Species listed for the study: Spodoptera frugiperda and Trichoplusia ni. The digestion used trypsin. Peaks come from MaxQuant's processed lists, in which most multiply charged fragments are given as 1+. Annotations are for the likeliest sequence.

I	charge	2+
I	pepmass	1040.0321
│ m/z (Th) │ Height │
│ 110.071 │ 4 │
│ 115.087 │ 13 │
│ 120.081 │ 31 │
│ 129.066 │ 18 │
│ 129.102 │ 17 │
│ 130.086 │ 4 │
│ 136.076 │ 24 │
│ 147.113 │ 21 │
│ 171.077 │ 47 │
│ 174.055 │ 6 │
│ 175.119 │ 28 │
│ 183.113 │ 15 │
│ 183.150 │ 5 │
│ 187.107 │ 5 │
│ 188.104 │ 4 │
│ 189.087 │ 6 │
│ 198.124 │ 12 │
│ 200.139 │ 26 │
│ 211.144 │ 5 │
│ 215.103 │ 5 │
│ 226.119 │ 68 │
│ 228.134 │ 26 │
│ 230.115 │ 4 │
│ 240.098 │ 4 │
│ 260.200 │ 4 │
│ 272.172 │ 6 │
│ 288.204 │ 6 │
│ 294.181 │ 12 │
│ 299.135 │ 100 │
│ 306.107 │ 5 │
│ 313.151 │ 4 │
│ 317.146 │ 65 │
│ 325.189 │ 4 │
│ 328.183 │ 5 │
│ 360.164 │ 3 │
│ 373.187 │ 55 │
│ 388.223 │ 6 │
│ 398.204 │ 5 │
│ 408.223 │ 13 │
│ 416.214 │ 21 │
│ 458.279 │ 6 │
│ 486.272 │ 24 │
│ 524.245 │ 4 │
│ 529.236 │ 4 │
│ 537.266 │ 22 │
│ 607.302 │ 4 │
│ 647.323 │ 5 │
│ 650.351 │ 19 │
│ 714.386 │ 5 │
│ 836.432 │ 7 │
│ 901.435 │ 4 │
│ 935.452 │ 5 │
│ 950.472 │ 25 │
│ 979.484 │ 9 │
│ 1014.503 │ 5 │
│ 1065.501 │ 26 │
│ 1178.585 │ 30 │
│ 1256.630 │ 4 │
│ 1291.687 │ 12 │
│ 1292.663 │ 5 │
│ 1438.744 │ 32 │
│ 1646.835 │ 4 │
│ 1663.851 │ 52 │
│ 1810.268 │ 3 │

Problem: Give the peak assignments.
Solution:
147.113 y1
294.181 y2
408.223 y3
537.266 y4
650.351 y5
836.432 y6
950.472 y7
1065.501 y8
1178.585 y9
1438.744 y11
1663.851 y13
189.087 b2
317.146 b3
416.214 b4
129.102 y1-H2O
130.086 y1-NH3
524.245 y8-H2O++
1646.835 y13-NH3
171.077 b2-H2O
299.135 b3-H2O
398.204 b4-H2O
198.124 int PQ-CO
200.139 int QV-CO
226.119 int PQ
228.134 int QV
230.115 int TQ
325.189 int QVP
373.187 int PQF
486.272 int PQFI
714.386 int PQFILD
120.081 imm F

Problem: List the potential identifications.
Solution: STQVPQFILDNWLENFK, probability 0.99